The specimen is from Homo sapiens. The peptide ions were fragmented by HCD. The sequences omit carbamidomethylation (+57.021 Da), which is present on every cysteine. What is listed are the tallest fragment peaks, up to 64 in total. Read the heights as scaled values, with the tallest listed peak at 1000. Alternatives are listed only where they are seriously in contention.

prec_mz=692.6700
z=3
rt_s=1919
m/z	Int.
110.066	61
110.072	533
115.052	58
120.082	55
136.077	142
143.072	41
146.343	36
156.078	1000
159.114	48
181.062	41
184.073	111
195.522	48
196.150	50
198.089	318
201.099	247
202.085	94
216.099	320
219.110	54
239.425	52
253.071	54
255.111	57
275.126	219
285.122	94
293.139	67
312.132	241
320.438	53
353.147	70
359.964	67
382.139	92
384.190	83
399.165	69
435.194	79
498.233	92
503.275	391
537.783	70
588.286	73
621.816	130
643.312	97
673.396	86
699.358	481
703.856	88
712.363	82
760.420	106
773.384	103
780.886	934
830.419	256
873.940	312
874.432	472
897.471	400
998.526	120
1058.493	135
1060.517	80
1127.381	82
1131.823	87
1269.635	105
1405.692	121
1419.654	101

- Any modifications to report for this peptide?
  No modifications to list.

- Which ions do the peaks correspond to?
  {"y1 +H": 156.078, "y2 +H": 293.139, "y4 +PL": 503.275, "y6 +GL": 673.396, "y7 +S": 760.420, "y8 +H": 897.471, "y9 +T": 998.526, "y13++": 699.358, "y14++ +Y": 780.886, "y15++ +V": 830.419, "y16++ +S": 873.940, "b2 +GG": 115.052, "b3 +S": 202.085, "y2-H2O": 275.126, "b3-H2O": 184.073, "b4-H2O": 312.132, "b5-H2O": 399.165, "b6-H2O": 498.233, "int(SQ-H2O)": 198.089, "int(SQ)": 216.099, "int(YGVD)": 435.194, "imm. H": 110.072, "imm. Y": 136.077}

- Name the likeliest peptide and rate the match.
  GGSQSVYGVDQTHSGLPLHH - 90%

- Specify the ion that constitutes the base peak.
  Ion: y1. m/z: 156.078. Corresponds to the last residue (H), charge 1+.

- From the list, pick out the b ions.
  b2 and b3.